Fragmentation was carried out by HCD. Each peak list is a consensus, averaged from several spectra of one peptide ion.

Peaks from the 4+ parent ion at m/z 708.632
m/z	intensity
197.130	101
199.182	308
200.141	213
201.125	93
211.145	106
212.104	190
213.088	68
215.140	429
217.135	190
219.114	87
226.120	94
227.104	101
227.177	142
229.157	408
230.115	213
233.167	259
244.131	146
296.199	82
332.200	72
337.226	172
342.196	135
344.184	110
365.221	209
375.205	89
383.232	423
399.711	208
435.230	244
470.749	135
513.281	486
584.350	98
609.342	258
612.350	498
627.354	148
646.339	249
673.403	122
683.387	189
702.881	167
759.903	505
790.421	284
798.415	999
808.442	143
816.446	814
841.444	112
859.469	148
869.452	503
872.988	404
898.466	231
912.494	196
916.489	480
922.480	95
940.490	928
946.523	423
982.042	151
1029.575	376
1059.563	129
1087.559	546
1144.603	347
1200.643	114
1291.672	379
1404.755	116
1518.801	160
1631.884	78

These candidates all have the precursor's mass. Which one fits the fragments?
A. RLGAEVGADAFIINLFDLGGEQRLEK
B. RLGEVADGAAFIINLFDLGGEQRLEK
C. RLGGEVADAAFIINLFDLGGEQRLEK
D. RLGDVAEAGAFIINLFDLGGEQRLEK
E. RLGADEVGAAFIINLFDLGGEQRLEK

C fits best. Matched ions (b and y): 24 for A, 24 for B, 28 for C, 23 for D and 25 for E.

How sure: secure
Ions assigned:
- 798.415: b8
- 940.490: b10
- 816.446: y14^2
- 1087.559: b11
- 759.903: y13^2
- 869.452: b9
- 612.350: b6
- 513.281: b5
- 916.489: y8
- 946.523: y16^2
- 872.988: y15^2
- 1291.672: y11
- 1029.575: y9
- 1144.603: y10
- 199.182: int(II-CO)
- 646.339: y11^2
- 435.230: b9^2
- 399.711: b8^2
- 912.494: a10
- 683.387: b7
- 702.881: y12^2
- 1518.801: y13
- 982.042: y17^2
- 859.469: y7
- 227.177: int(II)
- 470.749: b10^2
- 342.196: b7^2
- 1059.563: a11
- 673.403: y5
- 1404.755: y12
- 1200.643: b12
- 584.350: a6
- 922.480: b10-H2O
- 375.205: int(NLF)
- 219.114: int(AF)
- 1631.884: y14
- 332.200: int(AFI)